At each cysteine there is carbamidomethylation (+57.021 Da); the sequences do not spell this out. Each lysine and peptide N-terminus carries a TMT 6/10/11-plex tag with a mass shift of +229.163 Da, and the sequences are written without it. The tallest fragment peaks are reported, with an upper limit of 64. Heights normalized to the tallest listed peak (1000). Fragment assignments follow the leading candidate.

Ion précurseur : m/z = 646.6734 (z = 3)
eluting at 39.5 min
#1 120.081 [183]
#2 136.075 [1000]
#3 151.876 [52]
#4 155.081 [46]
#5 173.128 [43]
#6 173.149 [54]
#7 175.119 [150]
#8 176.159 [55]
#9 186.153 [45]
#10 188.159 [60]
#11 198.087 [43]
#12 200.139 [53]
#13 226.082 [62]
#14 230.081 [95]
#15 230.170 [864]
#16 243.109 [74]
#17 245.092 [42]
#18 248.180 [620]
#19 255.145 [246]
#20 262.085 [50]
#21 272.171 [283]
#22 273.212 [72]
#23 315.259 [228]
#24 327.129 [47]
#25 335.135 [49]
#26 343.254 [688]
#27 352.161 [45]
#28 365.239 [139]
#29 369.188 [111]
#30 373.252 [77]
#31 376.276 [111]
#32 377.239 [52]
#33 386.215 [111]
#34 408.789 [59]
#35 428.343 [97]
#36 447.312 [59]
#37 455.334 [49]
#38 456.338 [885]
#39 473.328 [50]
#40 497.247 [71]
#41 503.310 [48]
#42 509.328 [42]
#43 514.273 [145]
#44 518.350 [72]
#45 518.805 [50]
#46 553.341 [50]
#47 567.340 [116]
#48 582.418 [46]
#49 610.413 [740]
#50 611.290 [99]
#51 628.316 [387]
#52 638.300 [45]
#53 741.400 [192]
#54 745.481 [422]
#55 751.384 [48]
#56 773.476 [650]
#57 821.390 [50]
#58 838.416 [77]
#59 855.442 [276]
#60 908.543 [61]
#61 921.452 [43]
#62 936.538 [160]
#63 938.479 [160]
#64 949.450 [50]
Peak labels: 136.08 is Imm-Y; 155.08 is int PG; 175.12 is y1; 230.17 is tag ion; 243.11 is int NQ; 255.15 is y2-NH3; 262.09 is int M[Oxidation]N; 272.17 is y2; 315.26 is a1; 343.25 is b1; 369.19 is y3-NH3; 386.22 is y3; 428.34 is a2; 456.34 is b2; 497.25 is y4-NH3; 514.27 is y4; 582.42 is a4; 610.41 is b4; 611.29 is y5-NH3; 628.32 is y5; 741.40 is y6; 745.48 is a5; 773.48 is b5; 838.42 is y7-NH3; 855.44 is y7; 908.54 is a6; 936.54 is b6; 938.48 is y8-CH4SO
Interpretation: LLPGYYM[Oxidation]NLNQNPR (0.99)
Modifications: oxidation on M7
Elemental formula: C84[13C]4H137N22[15N]O24S
Calculated mass: 1937.0032 Da
Bond coverage: 12 of 13
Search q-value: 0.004
Measured neutral mass: 1936.998 Da

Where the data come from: The sample derives from Rattus norvegicus. Conditions of this sample: material: whole brain. Proteins were cut into peptides with trypsin. Mass spectrometer Orbitrap Fusion, fragmentation HCD.